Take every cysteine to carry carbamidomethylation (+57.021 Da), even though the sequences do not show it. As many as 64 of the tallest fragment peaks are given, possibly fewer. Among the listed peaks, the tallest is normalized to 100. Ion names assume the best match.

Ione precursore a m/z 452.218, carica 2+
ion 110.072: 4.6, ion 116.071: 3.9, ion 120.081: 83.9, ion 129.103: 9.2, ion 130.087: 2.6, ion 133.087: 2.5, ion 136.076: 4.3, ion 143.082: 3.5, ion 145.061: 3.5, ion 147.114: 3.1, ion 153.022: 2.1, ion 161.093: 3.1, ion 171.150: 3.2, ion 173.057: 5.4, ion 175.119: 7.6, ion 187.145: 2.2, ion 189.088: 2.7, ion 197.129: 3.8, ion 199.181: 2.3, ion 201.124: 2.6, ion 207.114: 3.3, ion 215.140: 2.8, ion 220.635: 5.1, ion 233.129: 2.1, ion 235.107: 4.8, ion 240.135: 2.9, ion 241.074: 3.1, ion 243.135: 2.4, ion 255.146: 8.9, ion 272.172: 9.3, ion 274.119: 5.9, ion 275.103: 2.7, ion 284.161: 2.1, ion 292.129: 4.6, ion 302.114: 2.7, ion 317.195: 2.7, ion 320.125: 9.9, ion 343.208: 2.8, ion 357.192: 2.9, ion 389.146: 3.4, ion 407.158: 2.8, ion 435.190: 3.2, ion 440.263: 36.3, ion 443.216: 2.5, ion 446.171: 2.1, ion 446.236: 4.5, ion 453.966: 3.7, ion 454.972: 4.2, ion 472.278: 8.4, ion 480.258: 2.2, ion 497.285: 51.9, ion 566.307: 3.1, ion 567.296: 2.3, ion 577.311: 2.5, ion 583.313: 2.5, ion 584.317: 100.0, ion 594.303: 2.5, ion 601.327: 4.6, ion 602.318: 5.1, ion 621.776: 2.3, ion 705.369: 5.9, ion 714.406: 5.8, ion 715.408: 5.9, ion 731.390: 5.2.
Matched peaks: 175.119 (y1) | 343.208 (y3) | 440.263 (y4) | 220.635 (y4++) | 497.285 (y5) | 584.317 (y6) | 731.390 (y7) | 173.057 (b1) | 320.125 (b2) | 407.158 (b3) | 480.258 (y5-NH3) | 566.307 (y6-H2O) | 567.296 (y6-NH3) | 357.192 (y7-H2O++) | 302.114 (b2-H2O) | 389.146 (b3-H2O) | 446.171 (b4-H2O) | 145.061 (a1) | 292.129 (a2) | 443.216 (parent-H2O++) | 207.114 (internal FS-CO) | 235.107 (internal FS) | 120.081 (F immonium)
Rank 1: (carb)-EFSGPPAR (0.95) / (carb)-EFSGPAPR (0.05)
The order of two neighbouring residues is in doubt.
Molecular formula: C39H58N12O13 | Calculated monoisotopic mass: 902.4246 Da | Cleavages seen: 6 of 7 | Protein: Nuclear factor of activated T-cells, cytoplasmic 2 (NFATC2, Q13469) | Organism: Homo sapiens | Neutral mass: 902.421 Da | Order taken from the database: P6-A7

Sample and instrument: Species: Homo sapiens. Protein cleavage by trypsin. Method used for fragmentation: HCD.